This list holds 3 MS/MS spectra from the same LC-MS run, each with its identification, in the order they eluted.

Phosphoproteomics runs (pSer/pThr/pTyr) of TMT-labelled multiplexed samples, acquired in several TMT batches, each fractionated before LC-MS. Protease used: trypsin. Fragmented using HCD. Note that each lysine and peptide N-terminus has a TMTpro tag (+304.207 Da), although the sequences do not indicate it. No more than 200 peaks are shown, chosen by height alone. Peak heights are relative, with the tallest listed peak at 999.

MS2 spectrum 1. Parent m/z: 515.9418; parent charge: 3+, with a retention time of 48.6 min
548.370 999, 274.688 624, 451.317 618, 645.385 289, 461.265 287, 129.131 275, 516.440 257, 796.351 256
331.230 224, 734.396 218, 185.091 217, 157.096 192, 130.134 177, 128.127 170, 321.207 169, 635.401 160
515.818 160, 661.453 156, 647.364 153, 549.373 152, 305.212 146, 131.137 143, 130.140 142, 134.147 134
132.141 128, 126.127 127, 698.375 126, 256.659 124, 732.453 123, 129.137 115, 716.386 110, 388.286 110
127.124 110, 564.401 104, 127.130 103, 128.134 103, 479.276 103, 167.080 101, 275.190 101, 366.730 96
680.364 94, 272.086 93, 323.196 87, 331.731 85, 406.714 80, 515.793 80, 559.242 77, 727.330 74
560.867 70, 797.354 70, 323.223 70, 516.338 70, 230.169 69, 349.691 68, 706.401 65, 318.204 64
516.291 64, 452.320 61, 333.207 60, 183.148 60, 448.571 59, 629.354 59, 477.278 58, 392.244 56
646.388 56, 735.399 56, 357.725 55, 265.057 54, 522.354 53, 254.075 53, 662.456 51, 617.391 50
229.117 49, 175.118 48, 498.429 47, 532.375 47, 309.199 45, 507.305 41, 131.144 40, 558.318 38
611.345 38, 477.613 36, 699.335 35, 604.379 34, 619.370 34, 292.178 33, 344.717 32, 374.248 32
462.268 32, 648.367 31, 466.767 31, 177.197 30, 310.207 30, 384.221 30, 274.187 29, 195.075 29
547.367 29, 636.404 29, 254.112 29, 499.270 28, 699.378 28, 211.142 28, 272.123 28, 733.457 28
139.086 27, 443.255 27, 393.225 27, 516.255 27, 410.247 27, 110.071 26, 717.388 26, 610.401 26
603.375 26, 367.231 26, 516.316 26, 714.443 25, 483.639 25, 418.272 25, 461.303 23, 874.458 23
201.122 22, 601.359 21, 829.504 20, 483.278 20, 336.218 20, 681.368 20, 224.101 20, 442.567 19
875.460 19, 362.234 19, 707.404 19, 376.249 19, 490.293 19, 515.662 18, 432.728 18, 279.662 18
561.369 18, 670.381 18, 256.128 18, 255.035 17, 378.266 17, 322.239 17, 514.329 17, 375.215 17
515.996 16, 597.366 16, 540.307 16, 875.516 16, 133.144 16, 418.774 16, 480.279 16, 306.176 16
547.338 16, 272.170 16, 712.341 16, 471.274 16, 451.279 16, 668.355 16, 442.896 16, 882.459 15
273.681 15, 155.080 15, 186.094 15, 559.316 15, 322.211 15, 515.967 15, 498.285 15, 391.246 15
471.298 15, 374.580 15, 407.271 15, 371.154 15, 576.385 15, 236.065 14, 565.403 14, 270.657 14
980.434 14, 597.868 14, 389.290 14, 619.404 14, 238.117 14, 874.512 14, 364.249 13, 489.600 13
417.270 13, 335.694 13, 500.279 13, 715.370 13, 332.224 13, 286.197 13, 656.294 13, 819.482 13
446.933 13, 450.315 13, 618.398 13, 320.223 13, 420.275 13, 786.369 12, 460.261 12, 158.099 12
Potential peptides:
#1 SS(+79.97)PASPSPK: 98%
Measured neutral mass: 1544.804 Da
Residues whose order the peaks leave open: none
What each peak is:
451.317 y1
548.370 y2
274.688 y2²⁺
635.401 y3
318.204 y3²⁺
732.453 y4
366.730 y4²⁺
819.482 y5
410.247 y5²⁺
392.244 b1
559.242 b2
656.294 b3
727.330 b4
617.391 y3-H2O
309.199 y3-H2O²⁺
714.443 y4-H2O
357.725 y4-H2O²⁺
461.265 b2-H3PO4
558.318 b3-H3PO4
629.354 b4-H3PO4
716.386 b5-H3PO4
796.351 b5-H2O
980.434 b7-H2O
364.249 a1
699.335 a4
483.278 precursor-H3PO4³⁺
157.096 int(SP-CO)
167.080 int(SP-H2O)
185.091 int(SP)
238.117 int(PAS-H2O)
254.112 int(SPS-H2O)
256.128 int(PAS)
265.057 int(S(+79.97)P)
272.123 int(SPS)
305.212 cleaved tag
126.127 tag reporter
127.124 tag reporter
127.130 tag reporter
128.127 tag reporter
128.134 tag reporter
129.131 tag reporter
129.137 tag reporter
130.134 tag reporter
130.140 tag reporter
131.137 tag reporter
131.144 tag reporter
132.141 tag reporter
133.144 tag reporter
134.147 tag reporter
158.099 int(SP-CO)+i
186.094 int(SP)+i
275.190 y2²⁺+i
367.231 y4²⁺+i
452.320 y1+i
462.268 b2-H3PO4+i
549.373 y2+i
559.316 b3-H3PO4+i
618.398 y3-H2O+i
636.404 y3+i
717.388 b5-H3PO4+i
733.457 y4+i
797.354 b5-H2O+i

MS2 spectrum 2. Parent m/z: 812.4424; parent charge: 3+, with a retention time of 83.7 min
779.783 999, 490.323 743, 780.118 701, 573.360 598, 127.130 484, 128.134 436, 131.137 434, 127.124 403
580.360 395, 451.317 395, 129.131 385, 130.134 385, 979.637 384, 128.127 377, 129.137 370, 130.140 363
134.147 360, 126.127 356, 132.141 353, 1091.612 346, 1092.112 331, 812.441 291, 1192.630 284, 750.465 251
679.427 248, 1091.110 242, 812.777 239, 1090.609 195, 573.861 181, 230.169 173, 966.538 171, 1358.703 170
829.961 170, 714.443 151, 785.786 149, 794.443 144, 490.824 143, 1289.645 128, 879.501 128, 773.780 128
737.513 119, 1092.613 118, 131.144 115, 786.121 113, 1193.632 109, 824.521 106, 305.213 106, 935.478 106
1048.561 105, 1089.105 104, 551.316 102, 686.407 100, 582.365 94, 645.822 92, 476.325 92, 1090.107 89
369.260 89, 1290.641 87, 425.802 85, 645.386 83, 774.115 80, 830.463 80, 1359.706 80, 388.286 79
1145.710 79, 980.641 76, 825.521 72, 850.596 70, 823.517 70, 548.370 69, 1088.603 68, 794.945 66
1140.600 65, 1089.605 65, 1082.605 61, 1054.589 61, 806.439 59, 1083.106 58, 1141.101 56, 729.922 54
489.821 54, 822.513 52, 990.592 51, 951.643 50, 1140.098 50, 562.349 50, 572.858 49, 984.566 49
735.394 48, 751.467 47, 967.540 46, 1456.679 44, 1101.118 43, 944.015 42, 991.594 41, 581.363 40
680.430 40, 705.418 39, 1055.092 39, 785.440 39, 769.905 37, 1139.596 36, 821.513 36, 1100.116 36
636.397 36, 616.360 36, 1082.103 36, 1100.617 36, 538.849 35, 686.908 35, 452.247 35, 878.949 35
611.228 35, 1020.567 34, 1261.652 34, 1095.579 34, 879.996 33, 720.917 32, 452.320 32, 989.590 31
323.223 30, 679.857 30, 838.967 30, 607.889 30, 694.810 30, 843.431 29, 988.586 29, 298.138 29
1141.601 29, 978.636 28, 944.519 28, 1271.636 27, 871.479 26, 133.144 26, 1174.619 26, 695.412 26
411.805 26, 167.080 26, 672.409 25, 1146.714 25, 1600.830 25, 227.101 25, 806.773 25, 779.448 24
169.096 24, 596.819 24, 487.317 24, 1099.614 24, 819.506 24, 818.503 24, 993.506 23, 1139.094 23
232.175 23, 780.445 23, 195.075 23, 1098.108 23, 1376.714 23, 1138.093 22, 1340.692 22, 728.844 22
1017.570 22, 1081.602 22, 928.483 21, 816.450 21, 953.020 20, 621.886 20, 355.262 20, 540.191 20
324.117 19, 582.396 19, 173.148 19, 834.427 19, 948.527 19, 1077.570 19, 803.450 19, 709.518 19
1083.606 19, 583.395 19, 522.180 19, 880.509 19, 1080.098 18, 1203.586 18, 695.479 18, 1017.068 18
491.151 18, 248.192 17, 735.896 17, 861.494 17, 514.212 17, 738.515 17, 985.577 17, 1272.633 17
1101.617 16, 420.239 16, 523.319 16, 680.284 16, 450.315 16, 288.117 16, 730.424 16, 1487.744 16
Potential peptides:
#1 KLEPS(+79.97)PESEAVEK: 99%
Measured neutral mass: 2434.305 Da
Residues whose order the peaks leave open: none
What each peak is:
451.317 y1
580.360 y2
679.427 y3
750.465 y4
879.501 y5
966.538 y6
1095.579 y7
1192.630 y8
596.819 y8²⁺
1456.679 y10
728.844 y10²⁺
737.513 b1
369.260 b1²⁺
850.596 b2
425.802 b2²⁺
979.637 b3
490.323 b3²⁺
538.849 b4²⁺
735.394 b7²⁺
843.431 b9²⁺
878.949 b10²⁺
928.483 b11²⁺
562.349 y2-H2O
861.494 y5-H2O
948.527 y6-H2O
1077.570 y7-H2O
1174.619 y8-H2O
1261.652 y9-H3PO4
1358.703 y10-H3PO4
679.857 y10-H3PO4²⁺
1487.744 y11-H3PO4
1600.830 y12-H3PO4
1145.710 b5-H3PO4
573.360 b5-H3PO4²⁺
621.886 b6-H3PO4²⁺
686.407 b7-H3PO4²⁺
729.922 b8-H3PO4²⁺
769.905 b8-H2O²⁺
794.443 b9-H3PO4²⁺
834.427 b9-H2O²⁺
829.961 b10-H3PO4²⁺
944.015 b12-H3PO4²⁺
709.518 a1
951.643 a3
779.783 precursor-H3PO4³⁺
806.439 precursor-H2O³⁺
812.441 precursor³⁺
227.101 int(EP)
288.117 int(SEA)
491.151 int(EPS(+79.97)P)
514.212 int(PESEA)
305.213 cleaved tag
126.127 tag reporter
127.124 tag reporter
127.130 tag reporter
128.127 tag reporter
128.134 tag reporter
129.131 tag reporter
129.137 tag reporter
130.134 tag reporter
130.140 tag reporter
131.137 tag reporter
131.144 tag reporter
132.141 tag reporter
133.144 tag reporter
134.147 tag reporter
452.320 y1+i
490.824 b3²⁺+i
573.861 b5-H3PO4²⁺+i
581.363 y2+i
680.430 y3+i
686.908 b7-H3PO4²⁺+i
730.424 b8-H3PO4²⁺+i
735.896 b7²⁺+i
738.515 b1+i
751.467 y4+i
780.118 precursor-H3PO4³⁺+i
794.945 b9-H3PO4²⁺+i
806.773 precursor-H2O³⁺+i
812.777 precursor³⁺+i
830.463 b10-H3PO4²⁺+i
880.509 y5+i
944.519 b12-H3PO4²⁺+i
967.540 y6+i
980.641 b3+i
1146.714 b5-H3PO4+i
1193.632 y8+i
1359.706 y10-H3PO4+i

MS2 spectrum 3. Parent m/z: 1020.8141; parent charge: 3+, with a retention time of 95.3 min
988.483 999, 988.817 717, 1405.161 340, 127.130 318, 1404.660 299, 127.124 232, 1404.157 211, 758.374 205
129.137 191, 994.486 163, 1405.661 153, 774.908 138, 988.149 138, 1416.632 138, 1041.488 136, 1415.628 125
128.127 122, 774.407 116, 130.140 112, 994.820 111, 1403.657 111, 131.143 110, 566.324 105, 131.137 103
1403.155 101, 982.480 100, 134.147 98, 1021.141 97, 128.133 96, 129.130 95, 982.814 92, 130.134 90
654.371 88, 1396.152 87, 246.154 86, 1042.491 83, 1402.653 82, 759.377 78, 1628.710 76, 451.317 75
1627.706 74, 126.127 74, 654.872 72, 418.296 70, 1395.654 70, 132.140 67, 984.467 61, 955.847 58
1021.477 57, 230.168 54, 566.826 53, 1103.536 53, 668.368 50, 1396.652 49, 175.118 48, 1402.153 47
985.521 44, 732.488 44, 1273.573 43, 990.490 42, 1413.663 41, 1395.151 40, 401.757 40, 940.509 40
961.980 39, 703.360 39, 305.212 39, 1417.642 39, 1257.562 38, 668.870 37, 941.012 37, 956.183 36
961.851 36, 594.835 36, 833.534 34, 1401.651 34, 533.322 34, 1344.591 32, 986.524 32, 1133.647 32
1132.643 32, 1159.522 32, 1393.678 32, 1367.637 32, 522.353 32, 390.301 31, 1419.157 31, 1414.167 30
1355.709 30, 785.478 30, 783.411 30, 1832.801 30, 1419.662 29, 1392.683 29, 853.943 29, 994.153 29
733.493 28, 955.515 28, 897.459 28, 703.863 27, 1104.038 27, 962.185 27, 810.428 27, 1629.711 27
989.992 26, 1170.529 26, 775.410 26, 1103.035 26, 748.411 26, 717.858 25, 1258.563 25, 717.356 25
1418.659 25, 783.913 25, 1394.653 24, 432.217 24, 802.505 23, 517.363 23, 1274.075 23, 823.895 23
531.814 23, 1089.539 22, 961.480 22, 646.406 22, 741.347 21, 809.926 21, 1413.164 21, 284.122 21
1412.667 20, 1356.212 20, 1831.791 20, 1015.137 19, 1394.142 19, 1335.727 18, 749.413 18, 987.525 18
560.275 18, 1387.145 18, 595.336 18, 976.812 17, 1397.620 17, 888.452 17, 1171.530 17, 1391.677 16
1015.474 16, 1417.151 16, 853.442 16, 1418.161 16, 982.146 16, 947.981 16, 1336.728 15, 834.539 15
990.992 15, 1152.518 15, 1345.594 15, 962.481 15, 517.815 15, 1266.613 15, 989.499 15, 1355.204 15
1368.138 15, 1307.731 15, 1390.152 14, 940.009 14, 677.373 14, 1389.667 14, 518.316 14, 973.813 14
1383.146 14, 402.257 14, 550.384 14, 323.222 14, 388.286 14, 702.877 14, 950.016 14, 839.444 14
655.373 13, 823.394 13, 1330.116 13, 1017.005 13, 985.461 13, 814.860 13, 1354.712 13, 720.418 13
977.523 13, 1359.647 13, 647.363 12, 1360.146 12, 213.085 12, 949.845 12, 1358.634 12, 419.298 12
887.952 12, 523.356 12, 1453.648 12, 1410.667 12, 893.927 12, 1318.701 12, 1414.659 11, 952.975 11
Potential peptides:
#1 IVERPYS(+79.97)GFPDASSEGPEPTQGEAR: 99%
Measured neutral mass: 3059.420 Da
Residues whose order the peaks leave open: P5-Y6, G8-F9, P10-D11, P17-E18, P19-T20, G22-E23
What each peak is:
175.118 y1
246.154 y2
432.217 y4
560.275 y5
758.374 y7
984.467 y9
1041.488 y10
1170.529 y11
1257.562 y12
1344.591 y13
1415.628 y14
1627.706 y16
1831.791 y18
418.296 b1
517.363 b2
646.406 b3
802.505 b4
401.757 b4²⁺
531.814 b6²⁺
717.356 b9²⁺
823.394 b11²⁺
741.347 y7-NH3
1152.518 y11-H2O
1397.620 y14-H2O
785.478 b4-NH3
566.324 b7-H3PO4²⁺
594.835 b8-H3PO4²⁺
1335.727 b9-H3PO4
668.368 b9-H3PO4²⁺
774.407 b11-H3PO4²⁺
809.926 b12-H3PO4²⁺
853.442 b13-H3PO4²⁺
961.480 b15-H3PO4²⁺
989.992 b16-H3PO4²⁺
1103.035 b18-H3PO4²⁺
390.301 a1
988.149 precursor-H3PO4³⁺
1015.137 precursor-NH3³⁺
284.122 int(PDA)
305.212 cleaved tag
126.127 tag reporter
127.124 tag reporter
127.130 tag reporter
128.127 tag reporter
128.133 tag reporter
129.130 tag reporter
129.137 tag reporter
130.134 tag reporter
130.140 tag reporter
131.137 tag reporter
131.143 tag reporter
132.140 tag reporter
134.147 tag reporter
402.257 b4²⁺+i
419.298 b1+i
566.826 b7-H3PO4²⁺+i
595.336 b8-H3PO4²⁺+i
668.870 b9-H3PO4²⁺+i
717.858 b9²⁺+i
759.377 y7+i
774.908 b11-H3PO4²⁺+i
775.410 b11-H3PO4²⁺+2i
810.428 b12-H3PO4²⁺+i
823.895 b11²⁺+i
853.943 b13-H3PO4²⁺+i
961.980 b15-H3PO4²⁺+i
962.481 b15-H3PO4²⁺+2i
990.490 b16-H3PO4²⁺+i
990.992 b16-H3PO4²⁺+2i
1015.474 precursor-NH3³⁺+i
1042.491 y10+i
1103.536 b18-H3PO4²⁺+i
1104.038 b18-H3PO4²⁺+2i
1171.530 y11+i
1258.563 y12+i
1336.728 b9-H3PO4+i
1345.594 y13+i
1416.632 y14+i
1417.642 y14+2i
1628.710 y16+i
1629.711 y16+2i
1832.801 y18+i